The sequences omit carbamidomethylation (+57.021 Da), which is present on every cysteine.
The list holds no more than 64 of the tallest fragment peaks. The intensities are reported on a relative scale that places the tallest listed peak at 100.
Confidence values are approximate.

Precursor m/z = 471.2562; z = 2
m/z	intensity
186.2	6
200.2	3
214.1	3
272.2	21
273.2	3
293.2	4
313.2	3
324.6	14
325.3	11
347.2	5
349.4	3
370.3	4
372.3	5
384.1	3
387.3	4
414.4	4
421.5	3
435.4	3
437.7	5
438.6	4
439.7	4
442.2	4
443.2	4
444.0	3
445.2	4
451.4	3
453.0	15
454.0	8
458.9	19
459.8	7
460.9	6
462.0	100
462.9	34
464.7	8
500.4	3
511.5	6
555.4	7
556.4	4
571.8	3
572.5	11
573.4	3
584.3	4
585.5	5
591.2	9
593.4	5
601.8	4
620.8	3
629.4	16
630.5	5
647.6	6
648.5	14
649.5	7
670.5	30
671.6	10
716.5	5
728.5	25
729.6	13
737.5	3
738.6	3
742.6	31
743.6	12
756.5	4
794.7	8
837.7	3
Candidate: AQIEIDPR
How sure: 99%
Matched intensity: 42% | Bond coverage: 5 of 7 | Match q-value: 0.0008 | Precursor neutral mass: 940.498 Da | Order not fixed by the main ion series: A1-Q2, P7-R8
Ion assignments:
m/z 462.0: precursor-H2O++
m/z 742.6: y6
m/z 670.5: b6
m/z 272.2: y2
m/z 629.4: y5
m/z 743.6: y6 iso1
m/z 671.6: b6 iso1
m/z 555.4: b5
m/z 630.5: y5 iso1
m/z 387.3: y3
m/z 200.2: b2
m/z 313.2: b3
m/z 500.4: y4

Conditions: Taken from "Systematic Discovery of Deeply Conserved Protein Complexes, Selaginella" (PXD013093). Origin (species): Selaginella moellendorffii. Recorded for this sample: run type: fraction series; material: green tissue; extract: native protein extract, size exclusion chromatography; fraction: SEC fraction 30. Digestion: trypsin. MS instrument: Orbitrap Fusion Lumos. MS2 resolution: low (0.5 m/z tolerance).